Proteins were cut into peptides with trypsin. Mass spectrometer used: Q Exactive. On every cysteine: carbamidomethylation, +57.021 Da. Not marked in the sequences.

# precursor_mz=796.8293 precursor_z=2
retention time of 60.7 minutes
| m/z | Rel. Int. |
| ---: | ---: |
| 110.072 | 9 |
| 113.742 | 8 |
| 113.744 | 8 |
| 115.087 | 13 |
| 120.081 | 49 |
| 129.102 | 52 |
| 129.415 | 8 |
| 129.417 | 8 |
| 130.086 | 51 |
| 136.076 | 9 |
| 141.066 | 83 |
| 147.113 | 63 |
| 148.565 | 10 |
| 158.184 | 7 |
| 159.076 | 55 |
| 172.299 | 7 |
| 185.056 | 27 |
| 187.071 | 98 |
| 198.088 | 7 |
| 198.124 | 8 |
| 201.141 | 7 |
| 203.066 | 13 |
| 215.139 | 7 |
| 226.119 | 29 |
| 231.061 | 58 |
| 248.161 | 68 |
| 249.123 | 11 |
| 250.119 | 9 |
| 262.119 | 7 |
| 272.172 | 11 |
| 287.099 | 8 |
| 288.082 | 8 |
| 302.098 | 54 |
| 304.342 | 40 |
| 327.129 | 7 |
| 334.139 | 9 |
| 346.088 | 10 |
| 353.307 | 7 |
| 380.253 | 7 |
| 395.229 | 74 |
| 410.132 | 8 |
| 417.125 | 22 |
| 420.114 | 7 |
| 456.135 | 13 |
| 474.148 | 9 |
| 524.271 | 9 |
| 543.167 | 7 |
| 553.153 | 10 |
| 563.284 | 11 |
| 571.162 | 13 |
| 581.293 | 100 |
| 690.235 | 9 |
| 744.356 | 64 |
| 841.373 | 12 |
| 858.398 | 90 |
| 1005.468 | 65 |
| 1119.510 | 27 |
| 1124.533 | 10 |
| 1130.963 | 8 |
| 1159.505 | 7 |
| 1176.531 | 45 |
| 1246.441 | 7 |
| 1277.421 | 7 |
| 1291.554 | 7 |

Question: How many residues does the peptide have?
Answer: A total of 14 residues.

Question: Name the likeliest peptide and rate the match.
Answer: ADDDGNFNYGEFTK
P(correct): 0.99

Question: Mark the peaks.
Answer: 120.081 (imm. F) | 129.102 (y1-H2O) | 130.086 (y1-NH3) | 136.076 (imm. Y) | 147.113 (y1) | 159.076 (a2) | 187.071 (b2) | 203.066 (int DD-CO) | 231.061 (int DD) | 248.161 (y2) | 249.123 (int FT) | 262.119 (int NF) | 287.099 (int DGN) | 288.082 (int DDG) | 302.098 (b3) | 334.139 (int GEF) | 346.088 (int DDD) | 395.229 (y3) | 417.125 (b4) | 456.135 (b5-H2O) | 474.148 (b5) | 524.271 (y4) | 563.284 (y5-H2O) | 571.162 (b6-NH3) | 581.293 (y5) | 744.356 (y6) | 841.373 (y7-NH3) | 858.398 (y7) | 1005.468 (y8) | 1119.510 (y9) | 1159.505 (y10-NH3) | 1176.531 (y10) | 1291.554 (y11)

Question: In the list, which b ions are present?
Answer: b2, b3, b4 and b5.